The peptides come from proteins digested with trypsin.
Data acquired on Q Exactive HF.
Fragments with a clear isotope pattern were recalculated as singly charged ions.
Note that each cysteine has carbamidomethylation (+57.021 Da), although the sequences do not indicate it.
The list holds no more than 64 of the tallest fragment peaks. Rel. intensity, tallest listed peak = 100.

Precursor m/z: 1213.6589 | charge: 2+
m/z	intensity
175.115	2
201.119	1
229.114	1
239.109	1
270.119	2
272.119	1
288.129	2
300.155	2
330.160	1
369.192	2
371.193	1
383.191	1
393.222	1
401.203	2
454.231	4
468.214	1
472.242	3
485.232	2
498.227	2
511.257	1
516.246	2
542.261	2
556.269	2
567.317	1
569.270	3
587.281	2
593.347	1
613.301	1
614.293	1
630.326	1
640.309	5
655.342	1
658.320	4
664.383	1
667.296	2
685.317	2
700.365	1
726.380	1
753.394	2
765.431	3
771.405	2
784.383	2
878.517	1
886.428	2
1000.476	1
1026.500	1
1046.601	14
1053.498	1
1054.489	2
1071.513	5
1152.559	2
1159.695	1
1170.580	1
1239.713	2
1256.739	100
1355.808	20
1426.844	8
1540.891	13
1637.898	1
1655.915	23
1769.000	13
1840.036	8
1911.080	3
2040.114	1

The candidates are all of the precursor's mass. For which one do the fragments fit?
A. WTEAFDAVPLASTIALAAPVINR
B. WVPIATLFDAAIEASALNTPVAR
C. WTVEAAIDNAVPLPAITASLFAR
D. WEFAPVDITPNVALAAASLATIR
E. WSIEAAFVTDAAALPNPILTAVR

Answer: C

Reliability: high, 99%
Ion assignments: 1256.74 y12, 1655.92 y16, 1355.81 y13, 1046.60 y10, 1540.89 y15, 1769.00 y17, 1840.04 y18, 1426.84 y14, 1071.51 b10, 640.31 b6-18, 658.32 b6, 765.43 y7, 1911.08 y19, 569.27 b5-18, 587.28 b5, 753.39 b7-18, 300.16 internal-VEA, 516.25 b4, 369.19 b3-18, 401.20 internal-TVEA, 1054.49 b10-17, 771.41 b7, 1239.71 y12-17, 886.43 b8, 630.33 a6, 1159.70 y11, 664.38 y6, 371.19 internal-VEAA, 1170.58 b11, 593.35 y5, 878.52 y8, 2040.11 y20, 1053.50 b10-18, 393.22 y3, 1000.48 b9, 1637.90 y16-18